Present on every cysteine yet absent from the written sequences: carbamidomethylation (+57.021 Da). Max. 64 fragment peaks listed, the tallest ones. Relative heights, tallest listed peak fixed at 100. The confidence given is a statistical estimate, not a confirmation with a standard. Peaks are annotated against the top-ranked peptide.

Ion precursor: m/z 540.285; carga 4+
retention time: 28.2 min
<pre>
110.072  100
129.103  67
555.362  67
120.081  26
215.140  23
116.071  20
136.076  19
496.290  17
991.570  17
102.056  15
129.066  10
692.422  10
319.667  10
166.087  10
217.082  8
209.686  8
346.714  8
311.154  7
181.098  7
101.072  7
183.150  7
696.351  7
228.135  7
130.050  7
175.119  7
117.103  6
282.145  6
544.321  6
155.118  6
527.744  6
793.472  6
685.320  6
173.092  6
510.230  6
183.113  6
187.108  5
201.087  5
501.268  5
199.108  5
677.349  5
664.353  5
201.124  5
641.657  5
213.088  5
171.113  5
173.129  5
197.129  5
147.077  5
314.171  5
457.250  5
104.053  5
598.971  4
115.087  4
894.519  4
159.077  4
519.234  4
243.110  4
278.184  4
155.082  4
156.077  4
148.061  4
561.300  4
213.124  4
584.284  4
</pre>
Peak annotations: 555.362: y5; 278.184: y5++; 692.422: y6; 346.714: y6++; 793.472: y7; 894.519: y8; 991.570: y9; 496.290: y9++; 677.349: y19+++; 501.268: b5; 319.667: b6++; 527.744: b10++; 584.284: b11++; 171.113: y2-H2O; 544.321: y10-NH3++; 183.113: b2-NH3; 311.154: b6-NH3++; 519.234: b10-NH3++; 155.082: AT-H2O internal; 173.092: AT internal; 181.098: PT-H2O internal; 199.108: PT internal; 201.087: AE internal; 217.082: ES internal; 102.056: imm(E); 110.072: imm(H)
Best match: KAATEHAESELPTTHPIRLG
Certainty: high
Other contenders: n/a
Modified residues: none | Elemental formula: C93H152N28O31 | Bonds covered: 9 of 19 | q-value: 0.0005 | Precursor neutral mass: 2157.111 Da | Order not fixed by the main ion series: A2-E5, A7-E10, P16-G20

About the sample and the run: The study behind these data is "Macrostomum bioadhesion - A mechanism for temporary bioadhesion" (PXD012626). The sample derives from Macrostomum lignano. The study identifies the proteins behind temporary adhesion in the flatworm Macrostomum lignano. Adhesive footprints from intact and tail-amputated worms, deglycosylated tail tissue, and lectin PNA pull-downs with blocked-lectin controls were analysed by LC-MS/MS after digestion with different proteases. Experimental condition: strain: DV1; material: tail tissue; extract: deglycosylated. For digestion, Lys-N was used. MS2 spectra: HCD, acquired on Q Exactive.